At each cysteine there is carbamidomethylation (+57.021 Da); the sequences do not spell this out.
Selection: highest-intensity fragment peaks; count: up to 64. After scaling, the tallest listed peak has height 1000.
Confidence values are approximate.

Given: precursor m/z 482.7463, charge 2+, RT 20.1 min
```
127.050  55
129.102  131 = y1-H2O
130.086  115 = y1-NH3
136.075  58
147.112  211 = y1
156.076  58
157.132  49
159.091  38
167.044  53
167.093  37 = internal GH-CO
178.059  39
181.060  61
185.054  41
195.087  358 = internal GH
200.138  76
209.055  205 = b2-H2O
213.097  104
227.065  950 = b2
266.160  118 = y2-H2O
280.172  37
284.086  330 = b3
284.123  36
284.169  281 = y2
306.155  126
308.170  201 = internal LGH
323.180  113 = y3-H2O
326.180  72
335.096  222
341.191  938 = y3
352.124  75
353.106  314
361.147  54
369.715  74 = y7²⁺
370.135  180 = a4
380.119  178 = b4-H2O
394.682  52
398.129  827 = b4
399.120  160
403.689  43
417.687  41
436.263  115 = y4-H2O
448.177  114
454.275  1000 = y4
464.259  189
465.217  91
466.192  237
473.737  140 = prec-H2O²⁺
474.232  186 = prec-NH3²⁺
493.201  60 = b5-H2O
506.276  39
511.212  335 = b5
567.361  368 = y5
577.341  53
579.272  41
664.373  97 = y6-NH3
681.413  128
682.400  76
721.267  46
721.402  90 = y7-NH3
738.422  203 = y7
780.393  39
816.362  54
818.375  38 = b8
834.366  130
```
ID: [-18.0106]-EDGNILGHK (moderate, 75%)

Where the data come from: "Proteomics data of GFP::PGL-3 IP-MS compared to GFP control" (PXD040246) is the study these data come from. Taxonomy: Caenorhabditis elegans. Sample conditions: material: embryos; treatment: heat stress (26 °C); extract: GFP-Trap immunoprecipitation. Enzyme: trypsin. Instrument: Orbitrap Exploris 480; fragmentation: HCD.